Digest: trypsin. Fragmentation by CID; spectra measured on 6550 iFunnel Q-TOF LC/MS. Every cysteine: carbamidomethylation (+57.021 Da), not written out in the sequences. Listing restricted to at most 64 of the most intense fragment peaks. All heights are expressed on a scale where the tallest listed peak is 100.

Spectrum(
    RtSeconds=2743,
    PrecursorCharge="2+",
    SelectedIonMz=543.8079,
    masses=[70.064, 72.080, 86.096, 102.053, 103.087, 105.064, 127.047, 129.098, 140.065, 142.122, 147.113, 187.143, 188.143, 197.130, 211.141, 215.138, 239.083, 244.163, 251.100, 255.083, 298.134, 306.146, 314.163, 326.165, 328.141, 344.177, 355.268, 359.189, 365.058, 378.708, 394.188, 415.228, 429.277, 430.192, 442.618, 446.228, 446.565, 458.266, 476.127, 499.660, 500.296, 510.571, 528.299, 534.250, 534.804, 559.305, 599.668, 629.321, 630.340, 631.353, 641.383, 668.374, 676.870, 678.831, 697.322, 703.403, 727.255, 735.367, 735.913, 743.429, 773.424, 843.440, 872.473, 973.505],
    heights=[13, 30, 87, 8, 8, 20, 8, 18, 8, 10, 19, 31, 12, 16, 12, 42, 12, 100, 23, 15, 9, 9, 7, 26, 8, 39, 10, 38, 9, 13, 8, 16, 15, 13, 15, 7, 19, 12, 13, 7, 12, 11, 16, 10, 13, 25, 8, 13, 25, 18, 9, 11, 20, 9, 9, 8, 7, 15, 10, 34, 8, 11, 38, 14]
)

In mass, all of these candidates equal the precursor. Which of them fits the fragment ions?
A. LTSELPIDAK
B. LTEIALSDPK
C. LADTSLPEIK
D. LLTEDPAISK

B. Matches (b and y ions) = 4 for A, 14 for B, 2 for C and 3 for D.

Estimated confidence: confident
Annotated peaks: y1 at 147.11, y2 at 244.16, y3 at 359.19, y4 at 446.23, y5 at 559.31, y6 at 630.34, y7 at 743.43, y8 at 872.47, y9 at 973.51, b2 at 215.14, b3 at 344.18, b5 at 528.30, b6 at 641.38, b8 at 843.44, b2-H2O at 197.13, b3-H2O at 326.17, a2 at 187.14, p-H2O++ at 534.80, P immonium at 70.06, L/I immonium at 86.10, E immonium at 102.05